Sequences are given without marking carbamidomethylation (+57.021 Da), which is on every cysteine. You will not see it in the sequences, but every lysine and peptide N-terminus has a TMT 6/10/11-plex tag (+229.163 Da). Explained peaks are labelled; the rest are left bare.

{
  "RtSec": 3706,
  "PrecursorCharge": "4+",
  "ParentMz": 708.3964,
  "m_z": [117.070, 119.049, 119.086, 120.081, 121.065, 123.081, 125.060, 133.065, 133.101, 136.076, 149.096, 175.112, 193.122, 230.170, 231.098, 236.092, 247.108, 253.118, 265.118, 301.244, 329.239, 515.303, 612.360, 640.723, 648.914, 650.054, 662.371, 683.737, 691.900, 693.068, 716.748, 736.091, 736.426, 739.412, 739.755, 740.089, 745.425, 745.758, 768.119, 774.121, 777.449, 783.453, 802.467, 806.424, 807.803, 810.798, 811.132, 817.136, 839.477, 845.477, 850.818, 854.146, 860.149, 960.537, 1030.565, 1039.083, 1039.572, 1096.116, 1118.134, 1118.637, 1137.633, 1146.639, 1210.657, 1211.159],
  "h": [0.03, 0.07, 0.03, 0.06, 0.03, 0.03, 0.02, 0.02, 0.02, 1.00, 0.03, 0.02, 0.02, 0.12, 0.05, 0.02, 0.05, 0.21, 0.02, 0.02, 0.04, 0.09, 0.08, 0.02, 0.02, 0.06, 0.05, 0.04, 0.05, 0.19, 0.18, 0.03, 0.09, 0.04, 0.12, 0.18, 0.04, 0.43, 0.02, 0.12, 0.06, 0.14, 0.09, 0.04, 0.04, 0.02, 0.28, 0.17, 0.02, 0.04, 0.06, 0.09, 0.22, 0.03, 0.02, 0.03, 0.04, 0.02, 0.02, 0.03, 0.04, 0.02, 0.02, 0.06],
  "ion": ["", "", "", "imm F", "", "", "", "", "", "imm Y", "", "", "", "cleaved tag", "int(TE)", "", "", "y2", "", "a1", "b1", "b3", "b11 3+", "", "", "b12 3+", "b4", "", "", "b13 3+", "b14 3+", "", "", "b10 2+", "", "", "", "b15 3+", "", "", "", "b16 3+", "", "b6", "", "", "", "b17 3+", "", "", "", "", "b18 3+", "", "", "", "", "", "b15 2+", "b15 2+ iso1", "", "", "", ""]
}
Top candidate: VGEFSGANKEKLEASITEYA
Est. probability: 0.99
Not ruled out: none
Mods: only the fixed ones
Molecular formula: C118[13C]12H207N26[15N]3O40
Intensity explained: 60%
Cleavages seen: 13 of 19
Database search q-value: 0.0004
Source protein: Thioredoxin (Txn, P10639)
Organism: Mus musculus
Order taken from the database: G2-E3, S5-G6, A7-E10, Y19-A20

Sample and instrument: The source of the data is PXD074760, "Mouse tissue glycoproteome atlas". Taxonomy: Mus musculus. Digested with trypsin. Instrument: Orbitrap Exploris 240 (fragmentation by HCD).